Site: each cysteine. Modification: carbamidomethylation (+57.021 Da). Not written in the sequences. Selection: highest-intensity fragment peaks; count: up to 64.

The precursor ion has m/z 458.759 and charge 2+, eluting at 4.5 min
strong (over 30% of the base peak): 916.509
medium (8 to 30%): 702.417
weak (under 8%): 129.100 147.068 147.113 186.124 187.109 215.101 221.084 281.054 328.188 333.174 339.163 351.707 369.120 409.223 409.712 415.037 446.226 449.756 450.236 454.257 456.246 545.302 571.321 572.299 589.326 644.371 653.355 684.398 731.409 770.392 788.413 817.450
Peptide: VDLQKGEK (confidence 99%)
PTMs: none | Molecular formula: C39H69N11O14 | Matched intensity: 81% | Bond coverage: 6 of 7 | Residues the ladder does not order: G6-E7
Peak assignments: 916.509 is prec; 702.417 is y6; 817.450 is y7; 215.101 is b2; 409.223 is y7++; 351.707 is y6++; 770.392 is b7; 187.109 is a2; 449.756 is prec-H2O++; 589.326 is y5; 333.174 is y3; 147.113 is y1; 456.246 is b4; 571.321 is y5-H2O; 328.188 is b3; 572.299 is y5-NH3; 684.398 is y6-H2O

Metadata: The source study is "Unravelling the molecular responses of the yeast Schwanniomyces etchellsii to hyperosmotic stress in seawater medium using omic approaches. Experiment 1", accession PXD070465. Digestion protease: trypsin. Measurements were performed with TripleTOF 6600+ as the instrument.